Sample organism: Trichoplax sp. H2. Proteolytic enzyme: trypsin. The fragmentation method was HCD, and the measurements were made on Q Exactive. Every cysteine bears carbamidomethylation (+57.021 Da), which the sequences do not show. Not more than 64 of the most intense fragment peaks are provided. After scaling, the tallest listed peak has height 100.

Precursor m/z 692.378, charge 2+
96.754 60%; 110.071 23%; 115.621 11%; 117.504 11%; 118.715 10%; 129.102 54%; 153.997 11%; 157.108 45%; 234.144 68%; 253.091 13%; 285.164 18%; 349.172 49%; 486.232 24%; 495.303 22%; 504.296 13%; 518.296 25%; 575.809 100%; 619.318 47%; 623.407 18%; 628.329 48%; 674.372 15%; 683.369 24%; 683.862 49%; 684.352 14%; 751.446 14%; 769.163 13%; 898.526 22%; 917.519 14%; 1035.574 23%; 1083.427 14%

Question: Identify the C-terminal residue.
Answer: K (lysine).

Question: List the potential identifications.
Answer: RQPIKQFHDSK
Confidence: firm, 99%
Next best: none in contention

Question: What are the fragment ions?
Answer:
  110.071 Imm-H
  129.102 y1-H2O
  234.144 y2
  253.091 internal HD
  285.164 b2
  349.172 y3
  486.232 y4
  495.303 b4
  518.296 b8^2+
  575.809 b9^2+
  619.318 b10^2+
  623.407 b5
  683.369 prec-H2O^2+
  683.862 prec-NH3^2+
  751.446 b6
  898.526 b7
  1035.574 b8

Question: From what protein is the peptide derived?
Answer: 60S ribosomal protein L18a (TRIADDRAFT_63193, B3RIM5, Trichoplax adhaerens), residues 138 to 148.

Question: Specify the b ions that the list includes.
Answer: b2, b4, b5, b6, b7, b8, b9 and b10.

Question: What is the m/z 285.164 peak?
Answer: The peak at m/z 285.164 is b2: the first 2 residues (RQ), charge 1+.